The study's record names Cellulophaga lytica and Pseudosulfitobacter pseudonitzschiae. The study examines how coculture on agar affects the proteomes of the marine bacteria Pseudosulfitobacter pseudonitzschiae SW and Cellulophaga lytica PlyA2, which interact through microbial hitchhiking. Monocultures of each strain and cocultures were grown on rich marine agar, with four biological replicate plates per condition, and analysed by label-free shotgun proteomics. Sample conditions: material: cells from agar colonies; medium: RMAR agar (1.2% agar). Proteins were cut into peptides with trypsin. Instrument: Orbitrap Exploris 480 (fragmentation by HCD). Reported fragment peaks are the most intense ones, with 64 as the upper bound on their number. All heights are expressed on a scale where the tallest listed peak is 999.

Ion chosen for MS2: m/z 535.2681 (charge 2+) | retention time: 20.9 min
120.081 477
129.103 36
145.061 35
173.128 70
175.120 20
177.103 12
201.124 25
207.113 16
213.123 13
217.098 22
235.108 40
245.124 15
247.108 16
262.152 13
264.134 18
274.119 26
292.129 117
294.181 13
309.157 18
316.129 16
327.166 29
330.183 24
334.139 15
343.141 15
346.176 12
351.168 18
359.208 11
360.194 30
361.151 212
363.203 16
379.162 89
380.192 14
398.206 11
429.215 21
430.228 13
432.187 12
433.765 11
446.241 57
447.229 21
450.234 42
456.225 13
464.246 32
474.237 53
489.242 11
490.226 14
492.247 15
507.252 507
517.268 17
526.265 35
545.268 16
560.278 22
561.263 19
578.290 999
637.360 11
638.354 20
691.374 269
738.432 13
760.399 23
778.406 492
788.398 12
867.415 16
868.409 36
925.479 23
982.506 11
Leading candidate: SGFSIAGSTSR
Reliability: confident
Chemical formula: C44H72N14O17; Precursor error: +1.6 ppm; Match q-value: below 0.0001; Protein: TonB-dependent receptor plug (Celly_0153, F0RGG3)
Labelled peaks:
  120.081 F immonium
  145.061 b2
  173.128 int(SI-CO)
  175.120 y1
  201.124 int(SI)
  207.113 int(FS-CO)
  217.098 int(FS-H2O)
  235.108 int(FS)
  245.124 y2-NH3
  262.152 y2
  264.134 a3
  274.119 b3-H2O
  292.129 b3
  346.176 y3-NH3
  351.168 a4
  361.151 b4-H2O
  363.203 y3
  379.162 b4
  450.234 y4
  474.237 b5-H2O
  489.242 y5-H2O
  490.226 y5-NH3
  492.247 b5
  507.252 y5
  526.265 parent-H2O(2+)
  545.268 b6-H2O
  560.278 y6-H2O
  561.263 y6-NH3
  578.290 y6
  691.374 y7
  760.399 y8-H2O
  778.406 y8
  925.479 y9
  982.506 y10